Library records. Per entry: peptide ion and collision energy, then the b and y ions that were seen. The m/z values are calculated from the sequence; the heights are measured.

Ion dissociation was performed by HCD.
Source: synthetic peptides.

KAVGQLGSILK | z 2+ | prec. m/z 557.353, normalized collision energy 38
1. 147.113 | 992 y1
2. 200.139 | 302 b2
3. 260.197 | 853 y2
4. 299.208 | 251 b3
5. 356.229 | 79 b4
6. 373.281 | 181 y3
7. 460.313 | 191 y4
8. 484.288 | 212 b5
9. 484.300 | 212 b10++
10. 517.334 | 604 y5
11. 597.372 | 202 b6
12. 630.419 | 477 y6
13. 654.393 | 185 b7
14. 741.425 | 767 b8
15. 758.477 | 70 y7
16. 815.499 | 999 y8
17. 854.509 | 492 b9
18. 914.567 | 906 y9
19. 967.594 | 161 b10
20. 985.604 | 702 y10

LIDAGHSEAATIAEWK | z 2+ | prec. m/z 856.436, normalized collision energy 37
1. 147.113 | 480 y1
2. 333.192 | 999 y2
3. 342.202 | 402 b3
4. 462.235 | 286 y3
5. 533.272 | 403 y4
6. 607.320 | 349 b6
7. 823.394 | 439 b8
8. 965.469 | 354 b10
9. 1066.516 | 255 b11

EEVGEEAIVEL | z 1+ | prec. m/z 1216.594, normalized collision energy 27
1. 259.092 | 106 b2
2. 261.145 | 17 y2
3. 358.161 | 103 b3
4. 360.213 | 34 y3
5. 415.182 | 172 b4
6. 544.225 | 175 b5
7. 673.268 | 201 b6
8. 744.305 | 999 b7
9. 857.389 | 747 b8
10. 956.457 | 335 b9
11. 1085.500 | 106 b10

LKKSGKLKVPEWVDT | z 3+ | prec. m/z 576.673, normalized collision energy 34
1. 120.066 | 813 y1
2. 235.092 | 999 y2
3. 242.186 | 385 b2
4. 321.719 | 33 b6++
5. 334.161 | 29 y3
6. 370.281 | 89 b3
7. 378.261 | 14 b7++
8. 442.308 | 52 b8++
9. 457.313 | 59 b4
10. 491.842 | 151 b9++
11. 514.335 | 102 b5
12. 520.240 | 13 y4
13. 540.369 | 30 b10++
14. 604.890 | 362 b11++
15. 642.430 | 168 b6
16. 697.930 | 654 b12++
17. 746.336 | 30 y6
18. 747.464 | 237 b13++
19. 755.514 | 70 b7
20. 804.977 | 125 b14++
21. 883.609 | 60 b8
22. 982.677 | 298 b9
23. 1208.772 | 36 b11

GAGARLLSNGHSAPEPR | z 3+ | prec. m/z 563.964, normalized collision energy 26
1. 175.119 | 36 y1
2. 272.172 | 770 y2
3. 397.201 | 86 y7++
4. 425.712 | 21 y8++
5. 449.249 | 13 b10++
6. 498.267 | 217 y4
7. 517.778 | 284 b11++
8. 526.249 | 20 y10++
9. 561.294 | 284 b12++
10. 569.304 | 167 y5
11. 596.813 | 298 b13++
12. 639.394 | 16 b7
13. 645.339 | 20 b14++
14. 656.336 | 372 y6
15. 709.860 | 999 b15++
16. 781.413 | 45 y15++
17. 840.469 | 43 b9
18. 897.490 | 131 b10